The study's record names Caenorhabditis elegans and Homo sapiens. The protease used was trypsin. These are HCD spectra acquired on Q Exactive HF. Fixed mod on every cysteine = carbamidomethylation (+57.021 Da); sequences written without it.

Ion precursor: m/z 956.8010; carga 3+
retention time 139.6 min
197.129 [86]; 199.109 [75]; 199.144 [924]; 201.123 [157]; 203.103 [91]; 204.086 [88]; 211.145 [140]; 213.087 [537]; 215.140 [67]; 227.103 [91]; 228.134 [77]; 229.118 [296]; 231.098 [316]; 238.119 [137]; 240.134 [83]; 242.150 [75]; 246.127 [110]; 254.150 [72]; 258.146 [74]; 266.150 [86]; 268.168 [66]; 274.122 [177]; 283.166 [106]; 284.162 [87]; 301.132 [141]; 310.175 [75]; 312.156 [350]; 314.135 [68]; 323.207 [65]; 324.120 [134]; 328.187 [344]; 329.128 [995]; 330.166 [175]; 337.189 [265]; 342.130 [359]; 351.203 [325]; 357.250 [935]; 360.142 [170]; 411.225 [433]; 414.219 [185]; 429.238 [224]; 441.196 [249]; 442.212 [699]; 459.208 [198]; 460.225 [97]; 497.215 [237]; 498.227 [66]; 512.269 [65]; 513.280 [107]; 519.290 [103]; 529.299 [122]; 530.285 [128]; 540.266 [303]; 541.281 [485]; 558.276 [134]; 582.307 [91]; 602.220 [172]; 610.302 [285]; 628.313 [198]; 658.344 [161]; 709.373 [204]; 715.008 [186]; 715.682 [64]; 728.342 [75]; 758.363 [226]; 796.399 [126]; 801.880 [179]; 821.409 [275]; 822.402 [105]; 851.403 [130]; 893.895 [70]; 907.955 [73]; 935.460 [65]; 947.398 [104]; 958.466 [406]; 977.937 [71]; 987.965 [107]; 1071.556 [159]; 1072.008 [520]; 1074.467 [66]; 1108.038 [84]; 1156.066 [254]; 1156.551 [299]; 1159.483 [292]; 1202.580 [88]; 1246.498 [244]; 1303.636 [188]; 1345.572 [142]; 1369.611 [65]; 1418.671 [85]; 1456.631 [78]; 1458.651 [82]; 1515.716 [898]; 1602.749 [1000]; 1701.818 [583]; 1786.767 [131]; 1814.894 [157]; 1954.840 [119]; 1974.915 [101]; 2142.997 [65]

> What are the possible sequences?
VVETEPAPACIVSPDTMIHYEGDPIK 99%

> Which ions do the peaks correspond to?
357.250: y3 +PIK, 529.299: y5 +GD, 658.344: y6 +E, 821.409: y7 +Y, 958.466: y8 +H, 1071.556: y9 +I, 1202.580: y10 +M, 1303.636: y11 +T, 1418.671: y12 +D, 1515.716: y13 +P, 758.363: y13^2, 1602.749: y14 +S, 801.880: y14^2, 1701.818: y15 +V, 851.403: y15^2, 1814.894: y16 +I, 907.955: y16^2, 1974.915: y17 +C, 987.965: y17^2, 2142.997: y19 +PA, 1072.008: y19^2, 1156.066: y21^2 +PA, 199.144: b2 +VV, 328.187: b3 +E, 429.238: b4 +T, 558.276: b5 +E, 512.269: y5-NH3, 310.175: b3-H2O, 411.225: b4-H2O, 540.266: b5-H2O, 530.285: a5, 199.109: EP-CO internal, 201.123: VE-CO internal, 203.103: ET-CO internal, 211.145: PI internal, 213.087: PD internal, 227.103: EP internal, 229.118: VE internal, 231.098: ET internal, 240.134: APA internal, 246.127: CI-CO internal, 266.150: PAP internal, 274.122: CI internal, 284.162: VSP internal, 301.132: HY internal, 312.156: VET-H2O internal, 314.135: PDT internal, 329.128: PAC internal, 330.166: VET internal, 337.189: PAPA internal, 342.130: ETE-H2O internal, 360.142: ETE internal, 442.212: PACI internal, 459.208: VETE internal, 460.225: CIVS internal, 497.215: PAPAC internal, 541.281: PACIV internal, 610.302: PAPACI internal, 628.313: PACIVS internal

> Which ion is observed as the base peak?
Peak at m/z 1602.749, assigned y14: the last 14 residues (SPDTMIHYEGDPIK), charge 1+.

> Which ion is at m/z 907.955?
mz=907.955; ion=y16^2; description=the last 16 residues (IVSPDTMIHYEGDPIK), charge 2+

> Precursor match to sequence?
m/z calculated: 956.7980. Resulting error: +3.1 ppm.